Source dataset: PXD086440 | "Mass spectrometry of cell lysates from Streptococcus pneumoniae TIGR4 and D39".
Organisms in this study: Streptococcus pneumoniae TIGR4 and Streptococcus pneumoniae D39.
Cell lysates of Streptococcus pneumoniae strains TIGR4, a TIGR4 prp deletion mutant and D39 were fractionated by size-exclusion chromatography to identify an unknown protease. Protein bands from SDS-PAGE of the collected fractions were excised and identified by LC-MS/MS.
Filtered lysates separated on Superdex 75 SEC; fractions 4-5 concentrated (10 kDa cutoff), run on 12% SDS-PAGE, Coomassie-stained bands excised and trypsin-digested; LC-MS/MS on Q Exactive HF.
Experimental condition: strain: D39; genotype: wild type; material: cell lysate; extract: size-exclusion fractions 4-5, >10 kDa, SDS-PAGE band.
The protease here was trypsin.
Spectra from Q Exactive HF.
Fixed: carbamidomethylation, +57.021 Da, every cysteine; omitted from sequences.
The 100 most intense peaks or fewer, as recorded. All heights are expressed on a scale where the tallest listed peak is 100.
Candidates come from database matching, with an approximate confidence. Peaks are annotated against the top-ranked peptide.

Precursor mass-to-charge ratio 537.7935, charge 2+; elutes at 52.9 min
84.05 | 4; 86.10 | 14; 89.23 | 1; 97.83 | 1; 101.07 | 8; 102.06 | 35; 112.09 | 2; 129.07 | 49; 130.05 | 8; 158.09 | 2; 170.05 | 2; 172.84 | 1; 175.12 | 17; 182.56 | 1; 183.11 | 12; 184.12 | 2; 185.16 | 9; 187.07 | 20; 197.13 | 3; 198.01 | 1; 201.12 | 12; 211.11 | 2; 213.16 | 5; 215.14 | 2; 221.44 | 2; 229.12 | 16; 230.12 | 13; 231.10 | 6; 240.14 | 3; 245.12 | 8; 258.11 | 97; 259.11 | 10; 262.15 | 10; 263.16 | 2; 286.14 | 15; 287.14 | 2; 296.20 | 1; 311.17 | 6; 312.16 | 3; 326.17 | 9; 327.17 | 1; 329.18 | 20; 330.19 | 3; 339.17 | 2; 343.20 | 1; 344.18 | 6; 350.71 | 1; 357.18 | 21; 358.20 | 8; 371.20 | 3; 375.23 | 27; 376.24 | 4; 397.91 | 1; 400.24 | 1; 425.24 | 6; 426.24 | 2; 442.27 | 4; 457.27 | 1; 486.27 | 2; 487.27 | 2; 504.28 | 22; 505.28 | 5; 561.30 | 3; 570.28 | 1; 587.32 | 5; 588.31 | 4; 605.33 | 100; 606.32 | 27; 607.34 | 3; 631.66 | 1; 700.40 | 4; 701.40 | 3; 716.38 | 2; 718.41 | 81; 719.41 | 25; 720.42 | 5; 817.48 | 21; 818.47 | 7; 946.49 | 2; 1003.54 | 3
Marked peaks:
175.12 y1+
262.15 y2+
375.23 y3+
504.28 y4+
605.33 y5+
718.41 y6+
817.48 y7+
1003.54 y9+
129.07 b2+
258.11 b3+
357.18 b4+
158.09 y1-NH3+
245.12 y2-NH3+
486.27 y4-H2O+
700.40 y6-H2O+
339.17 b4-H2O+
101.07 a2+
230.12 a3+
329.18 a4+
183.11 internal LS-H2O
187.07 internal GE
201.12 internal LS
286.14 internal GEV
326.17 internal ITE-H2O
344.18 internal ITE
86.10 immonium L/I
102.06 immonium E
112.09 immonium R-NH3
184.12 internal LS-H2O isotope
259.11 b3+ isotope
287.14 internal GEV isotope
330.19 a4+ isotope
505.28 y4+ isotope
606.32 y5+ isotope
719.41 y6+ isotope
720.42 y6+ 2nd isotope
Sequence: AGEVITELSR, 99%
Precursor error: +0.7 ppm
Protein match: Pyruvate oxidase (spxB, Q54970)
Neutral mass: 1073.572 Da